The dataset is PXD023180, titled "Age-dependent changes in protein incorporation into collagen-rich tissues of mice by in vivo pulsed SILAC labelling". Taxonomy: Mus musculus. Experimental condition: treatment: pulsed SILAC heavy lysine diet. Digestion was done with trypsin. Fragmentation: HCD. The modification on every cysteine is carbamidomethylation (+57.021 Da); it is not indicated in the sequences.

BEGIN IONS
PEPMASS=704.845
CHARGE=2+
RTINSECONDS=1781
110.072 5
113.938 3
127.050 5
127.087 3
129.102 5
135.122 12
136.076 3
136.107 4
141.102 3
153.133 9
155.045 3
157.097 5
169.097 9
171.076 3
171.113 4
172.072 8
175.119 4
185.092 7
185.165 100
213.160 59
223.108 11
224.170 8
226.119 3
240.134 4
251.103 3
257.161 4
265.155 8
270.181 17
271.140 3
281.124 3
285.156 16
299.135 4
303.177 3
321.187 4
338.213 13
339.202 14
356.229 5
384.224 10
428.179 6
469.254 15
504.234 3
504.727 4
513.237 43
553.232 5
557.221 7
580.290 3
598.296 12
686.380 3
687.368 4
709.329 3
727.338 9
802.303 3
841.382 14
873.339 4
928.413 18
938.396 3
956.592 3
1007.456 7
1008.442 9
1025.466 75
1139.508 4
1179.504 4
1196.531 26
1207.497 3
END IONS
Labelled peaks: 153.13 y1 +K[+6.0201] | 224.17 y2 +A | 338.21 y3 +N | 469.25 y4 +M | 598.30 y5 +E | 727.34 y6 +E | 841.38 y7 +N | 928.41 y8 +S | 1025.47 y9 +P | 513.24 y9²⁺ | 1139.51 y10 +N | 1196.53 y11 +G | 213.16 b2 +VL | 270.18 b3 +G | 384.22 b4 +N | 135.12 y1-H2O | 136.11 y1-NH3 | 321.19 y3-NH3 | 580.29 y5-H2O | 709.33 y6-H2O | 1007.46 y9-H2O | 1008.44 y9-NH3 | 504.23 y9-H2O²⁺ | 504.73 y9-NH3²⁺ | 1179.50 y11-NH3 | 185.17 a2 | 356.23 a4 | 157.10 internal PS-CO | 171.11 internal LG | 172.07 internal GN | 185.09 internal PS | 281.12 internal NPS-H2O | 285.16 internal LGN | 299.14 internal NPS | 428.18 internal PSNE | 557.22 internal PSNEE
Best match: VLGNPSNEEMNAK[+6.0201]
Assignment confidence: firm
Modifications: a heavy SILAC label on K13
Molecular formula: C51[13C]6H95N17O22S
Calculated monoisotopic mass: 1407.6760 Da
Explained intensity: 81%
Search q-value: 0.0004
Protein match: Myosin light chain 1/3, skeletal muscle isoform (Myl1, P05977)
Species: Mus musculus